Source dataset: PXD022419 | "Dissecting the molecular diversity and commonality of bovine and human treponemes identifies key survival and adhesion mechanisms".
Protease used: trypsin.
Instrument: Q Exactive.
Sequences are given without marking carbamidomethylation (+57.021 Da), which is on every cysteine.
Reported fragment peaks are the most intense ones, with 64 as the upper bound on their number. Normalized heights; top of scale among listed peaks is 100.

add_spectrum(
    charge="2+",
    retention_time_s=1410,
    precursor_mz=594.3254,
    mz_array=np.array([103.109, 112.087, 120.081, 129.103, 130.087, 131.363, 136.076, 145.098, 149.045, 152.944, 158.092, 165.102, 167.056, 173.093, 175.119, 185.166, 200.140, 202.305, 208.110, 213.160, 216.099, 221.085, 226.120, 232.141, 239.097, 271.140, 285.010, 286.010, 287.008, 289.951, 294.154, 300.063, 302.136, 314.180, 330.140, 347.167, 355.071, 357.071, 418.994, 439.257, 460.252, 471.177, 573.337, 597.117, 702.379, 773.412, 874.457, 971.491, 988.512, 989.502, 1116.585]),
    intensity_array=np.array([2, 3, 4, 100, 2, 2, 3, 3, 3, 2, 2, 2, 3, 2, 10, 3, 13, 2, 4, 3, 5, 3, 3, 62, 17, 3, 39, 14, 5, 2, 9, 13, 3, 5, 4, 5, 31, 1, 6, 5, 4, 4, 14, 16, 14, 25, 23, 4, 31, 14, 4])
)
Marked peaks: immonium R-NH3 at 112.087; y1-NH3 at 158.092; y1 at 175.119; b2 at 200.140; y2 at 232.141; internal-TAE at 302.136; b3 at 314.180; y3-NH3 at 330.140; y3 at 347.167; y4 at 460.252; y5 at 573.337; y6 at 702.379; y7 at 773.412; y8 at 874.457; y9-NH3 at 971.491; y9 at 988.512; y10 at 1116.585
Candidate: AKNTAEIIDGR 0.99
PTMs: none; Elemental formula: C49H86N16O18; Calculated monoisotopic mass: 1186.6306 Da; Precursor mass error: +4.8 ppm; Matched intensity: 41%; Cleavages seen: 10 of 10; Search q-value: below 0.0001